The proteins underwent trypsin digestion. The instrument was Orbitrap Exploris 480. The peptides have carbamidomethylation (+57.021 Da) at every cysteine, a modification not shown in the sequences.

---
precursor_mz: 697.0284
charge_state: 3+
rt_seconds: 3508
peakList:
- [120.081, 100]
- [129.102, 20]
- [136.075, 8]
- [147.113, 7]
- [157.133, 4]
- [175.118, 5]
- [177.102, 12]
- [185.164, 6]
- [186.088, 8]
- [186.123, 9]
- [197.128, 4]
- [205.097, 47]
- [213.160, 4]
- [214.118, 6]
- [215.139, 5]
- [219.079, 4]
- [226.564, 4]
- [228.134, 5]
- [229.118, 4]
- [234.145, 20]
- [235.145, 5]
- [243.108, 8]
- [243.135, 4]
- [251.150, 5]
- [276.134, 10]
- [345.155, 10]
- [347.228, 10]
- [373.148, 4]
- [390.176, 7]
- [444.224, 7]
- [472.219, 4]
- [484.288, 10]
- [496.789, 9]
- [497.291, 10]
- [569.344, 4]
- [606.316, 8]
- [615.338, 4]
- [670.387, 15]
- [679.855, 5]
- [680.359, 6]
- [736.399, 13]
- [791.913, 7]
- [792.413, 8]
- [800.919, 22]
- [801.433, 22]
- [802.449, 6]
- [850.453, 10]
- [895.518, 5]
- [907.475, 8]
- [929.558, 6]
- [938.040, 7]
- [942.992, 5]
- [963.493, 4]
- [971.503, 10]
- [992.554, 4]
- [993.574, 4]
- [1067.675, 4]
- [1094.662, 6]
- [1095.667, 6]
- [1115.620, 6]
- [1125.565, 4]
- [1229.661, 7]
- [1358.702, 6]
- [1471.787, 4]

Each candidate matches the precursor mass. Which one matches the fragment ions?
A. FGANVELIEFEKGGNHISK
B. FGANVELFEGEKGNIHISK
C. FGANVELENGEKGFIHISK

The peptide is FGANVELENGEKGFIHISK (C).

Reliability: 99%
Peak assignments: 120.081 is F immonium, 129.102 is y1-H2O, 147.113 is y1, 177.102 is a2, 186.088 is int AN, 186.123 is int KG, 205.097 is b2, 214.118 is int NV, 215.139 is int EL-CO, 229.118 is int VE, 234.145 is y2, 243.108 is int GAN, 243.135 is int EL, 251.150 is int IH, 276.134 is b3, 347.228 is y3, 373.148 is b4-NH3, 390.176 is b4, 472.219 is b5-NH3, 484.288 is y4, 615.338 is y11^2, 679.855 is y12^2, 680.359 is y12^2 M+1, 736.399 is y13^2, 791.913 is y14-H2O^2, 792.413 is y14-NH3^2, 800.919 is y14^2, 850.453 is y15^2, 907.475 is y16^2, 929.558 is y8, 942.992 is y17^2, 971.503 is y18^2, 1115.620 is y10, 1229.661 is y11, 1358.702 is y12, 1471.787 is y13